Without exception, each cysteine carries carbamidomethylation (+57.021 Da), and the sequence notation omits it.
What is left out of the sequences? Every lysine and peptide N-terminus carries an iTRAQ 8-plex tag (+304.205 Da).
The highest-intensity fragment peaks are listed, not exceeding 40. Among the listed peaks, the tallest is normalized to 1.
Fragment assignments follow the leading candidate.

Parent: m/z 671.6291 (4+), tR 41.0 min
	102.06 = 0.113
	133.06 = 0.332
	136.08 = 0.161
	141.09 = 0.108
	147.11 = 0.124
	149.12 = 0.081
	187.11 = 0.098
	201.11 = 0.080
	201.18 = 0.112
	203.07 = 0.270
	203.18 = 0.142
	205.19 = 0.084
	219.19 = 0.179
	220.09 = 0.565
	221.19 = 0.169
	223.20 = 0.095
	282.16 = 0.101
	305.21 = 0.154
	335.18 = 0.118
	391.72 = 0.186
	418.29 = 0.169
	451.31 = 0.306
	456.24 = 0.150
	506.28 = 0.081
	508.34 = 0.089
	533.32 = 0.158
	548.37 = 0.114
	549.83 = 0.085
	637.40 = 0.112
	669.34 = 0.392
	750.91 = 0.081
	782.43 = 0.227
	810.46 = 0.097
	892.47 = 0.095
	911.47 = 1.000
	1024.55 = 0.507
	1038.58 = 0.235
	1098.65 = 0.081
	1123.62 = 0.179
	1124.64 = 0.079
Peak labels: {"E immonium": 102.06, "y7^2": 549.83, "y7": 1098.65}
Best hit: ALNQLAEAEAAAQPAPEKPR (60%); or anything else (40%)

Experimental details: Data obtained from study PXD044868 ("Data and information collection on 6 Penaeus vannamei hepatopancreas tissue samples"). Sample organism: Penaeus vannamei. Sample conditions: material: hepatopancreas; treatment: white spot syndrome virus infection; time: 12 h post infection. Cleavage enzyme: trypsin. Instrument: Q Exactive HF.